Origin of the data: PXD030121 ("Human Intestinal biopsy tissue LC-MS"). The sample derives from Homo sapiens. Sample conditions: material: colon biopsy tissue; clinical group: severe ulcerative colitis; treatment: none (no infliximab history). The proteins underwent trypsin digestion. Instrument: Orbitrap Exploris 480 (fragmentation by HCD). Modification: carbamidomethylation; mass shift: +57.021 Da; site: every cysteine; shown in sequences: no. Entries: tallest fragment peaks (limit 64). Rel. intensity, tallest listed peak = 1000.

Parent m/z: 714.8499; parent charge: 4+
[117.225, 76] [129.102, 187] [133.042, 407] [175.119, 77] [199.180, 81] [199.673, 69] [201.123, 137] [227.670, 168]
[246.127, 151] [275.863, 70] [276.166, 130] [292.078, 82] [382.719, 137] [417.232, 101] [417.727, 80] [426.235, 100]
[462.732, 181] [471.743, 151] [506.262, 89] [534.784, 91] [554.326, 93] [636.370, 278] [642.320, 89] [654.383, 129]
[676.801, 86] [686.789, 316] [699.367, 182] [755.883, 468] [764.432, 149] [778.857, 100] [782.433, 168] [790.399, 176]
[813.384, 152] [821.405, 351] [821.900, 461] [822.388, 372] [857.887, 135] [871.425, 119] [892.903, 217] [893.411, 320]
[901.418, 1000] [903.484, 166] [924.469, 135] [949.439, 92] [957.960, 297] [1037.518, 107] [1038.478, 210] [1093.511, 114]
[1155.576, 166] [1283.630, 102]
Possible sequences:
- EVKPTVQCICMNLQDHLNGLTETR - almost certain, 99%
Modifications: only the fixed ones
Bonds covered: 13 of 23
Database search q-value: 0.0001
Order not shown by the fragments: E1-V6, N12-L13, D15-H16, N18-L20, T21-E22
Peaks accounted for: 175.119 [y1]; 276.166 [y2]; 506.262 [y4]; 790.399 [y7]; 903.484 [y8]; 1155.576 [y10]; 1283.630 [y11]; 642.320 [y11++]; 755.883 [y13++]; 821.405 [y14++]; 901.418 [y15++]; 957.960 [y16++]; 654.383 [b6]; 782.433 [b7]; 471.743 [b8++]; 892.903 [y15-NH3++]; 949.439 [y16-NH3++]; 636.370 [b6-H2O]; 764.432 [b7-H2O]; 382.719 [b7-H2O++]; 924.469 [b8-H2O]; 462.732 [b8-H2O++]; 778.857 [b13-NH3++]; 201.123 [a2]; 292.078 [int CM]; 426.235 [int PTVQ]; 133.042 [imm(C(cam))]; 821.900 [y14++ M+1]; 893.411 [y15-NH3++ M+1]